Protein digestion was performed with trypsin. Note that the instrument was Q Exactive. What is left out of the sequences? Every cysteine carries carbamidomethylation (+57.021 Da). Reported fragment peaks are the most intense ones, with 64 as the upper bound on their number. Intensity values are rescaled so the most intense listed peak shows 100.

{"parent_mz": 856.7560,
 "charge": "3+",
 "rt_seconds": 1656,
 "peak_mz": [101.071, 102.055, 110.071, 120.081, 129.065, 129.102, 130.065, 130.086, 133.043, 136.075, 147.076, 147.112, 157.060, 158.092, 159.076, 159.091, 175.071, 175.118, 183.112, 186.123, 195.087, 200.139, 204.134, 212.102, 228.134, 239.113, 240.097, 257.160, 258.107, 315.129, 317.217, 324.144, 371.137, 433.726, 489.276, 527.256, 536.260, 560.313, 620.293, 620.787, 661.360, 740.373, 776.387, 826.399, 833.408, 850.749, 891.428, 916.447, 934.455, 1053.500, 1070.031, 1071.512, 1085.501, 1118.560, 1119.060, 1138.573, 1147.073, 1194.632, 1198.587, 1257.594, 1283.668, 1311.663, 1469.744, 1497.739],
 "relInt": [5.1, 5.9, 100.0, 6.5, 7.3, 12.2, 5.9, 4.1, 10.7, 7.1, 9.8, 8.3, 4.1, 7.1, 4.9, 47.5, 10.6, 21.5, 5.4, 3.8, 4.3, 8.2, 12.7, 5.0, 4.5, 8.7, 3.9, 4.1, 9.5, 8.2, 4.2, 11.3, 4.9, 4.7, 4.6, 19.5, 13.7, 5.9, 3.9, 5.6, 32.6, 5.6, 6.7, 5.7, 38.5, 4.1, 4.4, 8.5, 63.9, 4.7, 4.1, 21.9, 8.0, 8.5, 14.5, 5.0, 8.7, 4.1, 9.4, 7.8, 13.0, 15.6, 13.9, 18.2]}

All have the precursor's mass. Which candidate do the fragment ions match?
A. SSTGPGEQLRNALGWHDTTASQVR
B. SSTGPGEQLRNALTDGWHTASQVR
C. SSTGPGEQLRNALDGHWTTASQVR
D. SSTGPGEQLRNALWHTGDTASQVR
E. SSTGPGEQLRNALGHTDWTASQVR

SSTGPGEQLRNALWHTGDTASQVR, choice D.

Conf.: high, 99%
Matched peaks: y1 175.12, y4 489.28, y5 560.31, y6 661.36, y7 776.39, y8 833.41, y9 934.46, y10 1071.51, y10++ 536.26, y11 1257.59, y19++ 1070.03, y20++ 1118.56, y21++ 1147.07, b2 175.07, b12 1198.59, b13 1311.66, b14 1497.74, y1-NH3 158.09, y2-NH3 257.16, y9-H2O 916.45, y10-H2O 1053.50, y10-H2O++ 527.26, y11-H2O++ 620.29, y11-NH3++ 620.79, b2-H2O 157.06, b3-H2O 258.11, b4-H2O 315.13, b14-H2O++ 740.37, a2 147.08, a13 1283.67, a14 1469.74, precursor-H2O+++ 850.75, int. TG 159.08, int. QV-CO 200.14, int. GPG 212.10, int. QV 228.13, int. HT 239.11, int. WH 324.14, Q immonium 101.07, E immonium 102.06, H immonium 110.07, W immonium 159.09, y20++ M+1 1119.06